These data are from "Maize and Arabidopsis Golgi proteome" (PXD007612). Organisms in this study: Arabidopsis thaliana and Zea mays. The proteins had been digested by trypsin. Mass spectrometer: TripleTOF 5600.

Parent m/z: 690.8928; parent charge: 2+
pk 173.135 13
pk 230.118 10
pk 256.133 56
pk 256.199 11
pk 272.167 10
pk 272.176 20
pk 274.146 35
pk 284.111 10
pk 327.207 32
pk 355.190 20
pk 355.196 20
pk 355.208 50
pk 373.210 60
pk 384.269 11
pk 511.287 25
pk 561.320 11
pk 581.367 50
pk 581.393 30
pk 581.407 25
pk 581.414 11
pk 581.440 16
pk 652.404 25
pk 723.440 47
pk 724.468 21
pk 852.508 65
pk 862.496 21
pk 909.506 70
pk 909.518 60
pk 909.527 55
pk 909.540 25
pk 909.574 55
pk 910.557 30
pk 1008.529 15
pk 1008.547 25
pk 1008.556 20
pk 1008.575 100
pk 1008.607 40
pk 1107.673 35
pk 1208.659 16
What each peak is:
m/z 272.176: y2 +PR
m/z 581.367: y5 +PVL
m/z 652.404: y6 +A
m/z 723.440: y7 +A
m/z 852.508: y8 +E
m/z 909.518: y9 +G
m/z 1008.575: y10 +V
m/z 1107.673: y11 +V
m/z 1208.659: y12 +T
m/z 274.146: b3 +TAT
m/z 373.210: b4 +V
m/z 256.133: b3-H2O
m/z 355.196: b4-H2O
m/z 511.287: b6-H2O
m/z 272.167: internal-ATV
ID: TATVVGEAAPVLPR
Reliability: very likely, 90%
Alternative assignments: none found
Formula: C61H105N17O19 | Monoisotopic mass: 1379.7773 Da | Precursor error: -4.5 ppm | Observed mass: 1379.771 Da | Order not fixed by the main ion series: T1-A2, P10-L12, P13-R14